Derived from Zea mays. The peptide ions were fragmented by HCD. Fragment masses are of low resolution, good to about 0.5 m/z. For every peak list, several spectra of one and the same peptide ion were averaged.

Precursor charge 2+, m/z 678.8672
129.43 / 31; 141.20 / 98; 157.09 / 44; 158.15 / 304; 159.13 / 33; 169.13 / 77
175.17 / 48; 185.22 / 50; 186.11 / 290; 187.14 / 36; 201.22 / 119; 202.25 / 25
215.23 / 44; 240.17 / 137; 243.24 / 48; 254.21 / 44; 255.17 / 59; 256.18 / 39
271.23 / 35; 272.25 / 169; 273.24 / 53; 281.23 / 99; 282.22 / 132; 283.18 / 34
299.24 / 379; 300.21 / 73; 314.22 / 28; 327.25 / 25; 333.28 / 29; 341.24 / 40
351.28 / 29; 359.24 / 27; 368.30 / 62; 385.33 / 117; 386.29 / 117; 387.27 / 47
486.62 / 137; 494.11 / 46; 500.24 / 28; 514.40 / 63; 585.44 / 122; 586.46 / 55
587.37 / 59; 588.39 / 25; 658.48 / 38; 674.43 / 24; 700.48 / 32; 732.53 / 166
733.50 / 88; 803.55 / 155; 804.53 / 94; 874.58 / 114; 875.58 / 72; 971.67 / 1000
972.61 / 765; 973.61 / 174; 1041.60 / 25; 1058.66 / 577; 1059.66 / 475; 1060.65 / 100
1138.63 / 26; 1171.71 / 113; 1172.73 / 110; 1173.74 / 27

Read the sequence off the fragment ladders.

Converting the precursor at m/z 678.8672 (2+) to neutral mass gives 1355.720 Da.

y ions: C-terminus first, starting mass water plus a proton (19.018):
y1 175.17: +156.15 = R
y2 272.25: +97.08 = P
y3 385.33: +113.08 = L/I
y4 514.40: +129.07 = E
y5 585.44: +71.04 = A
y6 732.53: +147.09 = F
y7 803.55: +71.02 = A
y8 874.58: +71.03 = A
y9 971.67: +97.09 = P
y10 1058.66: +86.99 = S
y11 1171.71: +113.05 = L/I
Whole peptide (MH+) minus the last y ion: 185.02 = possibly A + N, or G + K/Q (order not shown)

With a proton (1.007) as the starting point, the b ladder from the N-terminus reads:
b2 186.11: +185.10 = possibly A + N, or G + K/Q (order not shown)
b3 299.24: +113.13 = L/I
b4 386.29: +87.05 = S

Reading, N- to C-terminus: [gap 185.10]LSPAAFAELPR (unresolved stretches are given as masses). Leu and Ile weigh the same, so both are written L.

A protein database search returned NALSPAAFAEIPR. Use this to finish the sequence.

185.10: NA, 185.080 by calculation
Its calculated mass is 1355.720 Da, and the precursor gives 1355.720.

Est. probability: 99%
Peak assignments:
| m/z | ion |
|---|---|
| 158.15 | a2 |
| 169.13 | b2-NH3 |
| 175.17 | y1 |
| 186.11 | b2 |
| 254.21 | y2-H2O |
| 255.17 | y2-NH3 |
| 271.23 | a3 |
| 272.25 | y2 |
| 281.23 | b3-H2O |
| 282.22 | b3-NH3 |
| 299.24 | b3 |
| 385.33 | y3 |
| 386.29 | b4 |
| 486.62 | y9 2+ |
| 514.40 | y4 |
| 585.44 | y5 |
| 732.53 | y6 |
| 733.50 | y6 isotope |
| 803.55 | y7 |
| 804.53 | y7 isotope |
| 874.58 | y8 |
| 875.58 | y8 isotope |
| 971.67 | y9 |
| 1041.60 | y10-NH3 |
| 1058.66 | y10 |
| 1059.66 | y10 isotope |
| 1171.71 | y11 |